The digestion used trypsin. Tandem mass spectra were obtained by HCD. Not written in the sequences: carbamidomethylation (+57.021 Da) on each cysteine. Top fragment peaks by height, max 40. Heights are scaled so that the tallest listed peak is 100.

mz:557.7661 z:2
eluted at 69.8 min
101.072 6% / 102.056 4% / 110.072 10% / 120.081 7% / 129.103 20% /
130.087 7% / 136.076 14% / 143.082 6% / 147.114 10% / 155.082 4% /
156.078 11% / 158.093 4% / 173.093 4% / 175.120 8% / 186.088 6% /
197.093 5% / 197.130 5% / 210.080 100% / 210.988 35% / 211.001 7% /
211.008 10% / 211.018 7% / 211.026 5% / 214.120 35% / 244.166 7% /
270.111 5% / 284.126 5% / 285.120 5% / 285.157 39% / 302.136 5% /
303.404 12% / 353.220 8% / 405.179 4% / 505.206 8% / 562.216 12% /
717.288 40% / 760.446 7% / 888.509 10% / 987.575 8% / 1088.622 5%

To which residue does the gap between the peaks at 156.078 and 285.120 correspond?
The step is 129.042; glutamate (E) has residue mass 129.043 and matches it.

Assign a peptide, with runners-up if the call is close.
VNALPDGYEH, probability 0.99

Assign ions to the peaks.
  156.078 y(1)
  285.120 y(2)
  505.206 y(4)
  717.288 y(6)
  214.120 b(2)
  285.157 b(3)
  197.093 b(2)-NH3
  270.111 internal-PDG
  562.216 internal-PDGYE
  102.056 E immonium
  110.072 H immonium
  136.076 Y immonium

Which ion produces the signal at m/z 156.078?
m/z 156.078 is labelled y(1), which refers to the last residue (H), charge 1+.

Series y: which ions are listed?
y1, y2, y4 and y6.